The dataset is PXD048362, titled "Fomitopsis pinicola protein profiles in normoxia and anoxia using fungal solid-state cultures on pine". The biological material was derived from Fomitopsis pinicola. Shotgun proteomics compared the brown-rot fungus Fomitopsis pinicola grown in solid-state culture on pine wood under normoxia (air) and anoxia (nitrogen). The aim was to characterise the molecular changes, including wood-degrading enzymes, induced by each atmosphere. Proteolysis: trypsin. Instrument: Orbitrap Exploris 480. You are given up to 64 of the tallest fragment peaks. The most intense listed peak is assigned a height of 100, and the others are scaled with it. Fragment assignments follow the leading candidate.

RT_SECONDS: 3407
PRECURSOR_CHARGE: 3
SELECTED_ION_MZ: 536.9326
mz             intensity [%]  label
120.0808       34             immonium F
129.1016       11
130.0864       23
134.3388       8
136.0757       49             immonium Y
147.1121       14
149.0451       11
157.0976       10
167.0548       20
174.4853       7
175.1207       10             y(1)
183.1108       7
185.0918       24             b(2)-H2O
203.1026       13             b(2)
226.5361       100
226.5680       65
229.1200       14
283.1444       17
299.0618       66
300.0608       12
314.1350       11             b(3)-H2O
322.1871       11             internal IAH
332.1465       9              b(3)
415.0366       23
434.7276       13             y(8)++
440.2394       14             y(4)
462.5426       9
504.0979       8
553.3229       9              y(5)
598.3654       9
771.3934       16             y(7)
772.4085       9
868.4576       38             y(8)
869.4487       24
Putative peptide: TTEVYFPSMIAHGR
Probability correct: 0.99
Competing matches: none in contention
Modifications: none; Elemental formula: C72H109N19O21S; Calculated mass: 1607.7766 Da; Precursor error: -0.4 ppm; Intensity explained: 35%; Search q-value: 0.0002